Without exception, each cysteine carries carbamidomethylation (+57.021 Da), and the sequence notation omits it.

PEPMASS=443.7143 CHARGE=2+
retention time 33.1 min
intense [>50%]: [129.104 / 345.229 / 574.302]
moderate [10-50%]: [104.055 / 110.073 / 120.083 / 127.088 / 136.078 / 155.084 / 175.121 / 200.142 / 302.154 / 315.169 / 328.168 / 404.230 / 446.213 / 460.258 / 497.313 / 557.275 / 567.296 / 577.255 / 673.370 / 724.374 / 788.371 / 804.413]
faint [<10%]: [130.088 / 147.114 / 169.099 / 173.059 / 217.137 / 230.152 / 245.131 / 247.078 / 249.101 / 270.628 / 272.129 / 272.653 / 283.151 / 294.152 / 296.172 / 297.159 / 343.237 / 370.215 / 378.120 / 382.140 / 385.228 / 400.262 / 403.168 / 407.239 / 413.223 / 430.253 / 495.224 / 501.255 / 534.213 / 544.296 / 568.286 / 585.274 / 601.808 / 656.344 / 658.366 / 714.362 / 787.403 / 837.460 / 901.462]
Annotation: 147.114 -> y1; 585.274 -> y4; 245.131 -> b2; 302.154 -> b3; 577.255 -> b5; 129.104 -> y1-H2O; 130.088 -> y1-NH3; 217.137 -> a2; 104.055 -> imm. M; 136.078 -> imm. Y
Peptide matches: {"MIGM[Oxidation]QYK": 0.90}
Modifications: oxidation on M4
Intensity explained: 23%
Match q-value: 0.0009
Source protein: DUF4865 family protein (RAK27_02140, A0AAW9K211)
Protein positions: 1-7
Taxon: Carnobacterium maltaromaticum
Residues the ladder does not order: M1-I2, M4-Q5

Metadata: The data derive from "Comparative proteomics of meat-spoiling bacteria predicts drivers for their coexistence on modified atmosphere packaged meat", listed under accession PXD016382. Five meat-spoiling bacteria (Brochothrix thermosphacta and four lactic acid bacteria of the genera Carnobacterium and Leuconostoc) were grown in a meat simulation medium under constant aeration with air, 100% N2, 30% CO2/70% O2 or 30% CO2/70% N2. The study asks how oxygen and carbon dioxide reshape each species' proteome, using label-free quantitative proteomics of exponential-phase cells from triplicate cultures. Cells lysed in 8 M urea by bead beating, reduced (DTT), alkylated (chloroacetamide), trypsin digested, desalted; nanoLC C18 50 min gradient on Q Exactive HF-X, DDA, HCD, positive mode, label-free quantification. Recorded for this sample: material: bacterial cells; medium: meat simulation medium; time: exponential growth phase. Protease used: trypsin. Acquisition details: instrument Q Exactive HF-X, fragmentation HCD.